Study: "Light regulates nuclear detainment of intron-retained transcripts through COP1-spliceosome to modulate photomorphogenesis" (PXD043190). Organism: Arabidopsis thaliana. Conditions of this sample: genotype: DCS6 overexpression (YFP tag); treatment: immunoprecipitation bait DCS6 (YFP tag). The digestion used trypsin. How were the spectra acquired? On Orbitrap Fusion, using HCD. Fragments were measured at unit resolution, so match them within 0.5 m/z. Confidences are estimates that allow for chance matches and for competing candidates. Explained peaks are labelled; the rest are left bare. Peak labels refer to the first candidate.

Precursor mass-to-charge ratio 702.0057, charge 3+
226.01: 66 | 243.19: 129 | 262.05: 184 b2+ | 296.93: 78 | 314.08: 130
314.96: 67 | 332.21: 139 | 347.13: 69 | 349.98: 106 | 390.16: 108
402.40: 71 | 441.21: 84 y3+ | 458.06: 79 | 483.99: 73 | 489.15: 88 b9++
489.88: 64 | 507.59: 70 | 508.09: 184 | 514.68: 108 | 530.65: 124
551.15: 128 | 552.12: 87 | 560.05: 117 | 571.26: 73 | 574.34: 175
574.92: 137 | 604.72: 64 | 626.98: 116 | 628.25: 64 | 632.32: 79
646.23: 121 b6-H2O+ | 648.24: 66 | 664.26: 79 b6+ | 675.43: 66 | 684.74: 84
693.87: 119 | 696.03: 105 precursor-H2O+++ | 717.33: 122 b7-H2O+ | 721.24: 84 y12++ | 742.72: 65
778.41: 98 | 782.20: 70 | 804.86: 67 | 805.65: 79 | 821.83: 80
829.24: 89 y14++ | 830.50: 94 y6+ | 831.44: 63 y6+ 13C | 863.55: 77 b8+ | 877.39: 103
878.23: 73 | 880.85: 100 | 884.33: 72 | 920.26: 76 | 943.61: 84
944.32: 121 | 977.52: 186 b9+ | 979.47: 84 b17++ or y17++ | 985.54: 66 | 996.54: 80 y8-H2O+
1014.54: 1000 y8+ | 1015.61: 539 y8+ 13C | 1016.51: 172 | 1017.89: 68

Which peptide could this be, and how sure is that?
M[Oxidation]NSVESAQNIPSFLEFFK (99%)